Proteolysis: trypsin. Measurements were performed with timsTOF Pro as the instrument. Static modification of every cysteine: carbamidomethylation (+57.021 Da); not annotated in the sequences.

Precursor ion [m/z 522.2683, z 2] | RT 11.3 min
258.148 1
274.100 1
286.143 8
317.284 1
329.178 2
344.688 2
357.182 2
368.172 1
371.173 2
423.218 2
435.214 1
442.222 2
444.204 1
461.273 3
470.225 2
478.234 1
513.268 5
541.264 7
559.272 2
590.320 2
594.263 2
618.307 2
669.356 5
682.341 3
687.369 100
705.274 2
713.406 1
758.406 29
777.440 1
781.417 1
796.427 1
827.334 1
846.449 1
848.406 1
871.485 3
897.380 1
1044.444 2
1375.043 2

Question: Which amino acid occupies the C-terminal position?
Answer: Lysine, written K.

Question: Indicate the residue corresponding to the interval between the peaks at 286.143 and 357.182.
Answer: A difference of 71.039 is observed; it matches alanine (A), residue mass 71.037.

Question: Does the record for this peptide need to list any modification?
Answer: Nope.

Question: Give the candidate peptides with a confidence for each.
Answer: GDLAPEGSVAK
Chance of being right: 0.99

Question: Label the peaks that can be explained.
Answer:
| m/z | ion |
|---|---|
| 687.369 | y7 |
| 758.406 | y8 |
| 286.143 | b3 |
| 541.264 | int. PEGSVA |
| 669.356 | y7-H2O |
| 513.268 | precursor-H2O²⁺ |
| 461.273 | y5 |
| 871.485 | y9 |
| 590.320 | y6 |
| 470.225 | int. PEGSV |
| 357.182 | b4 |
| 258.148 | a3 |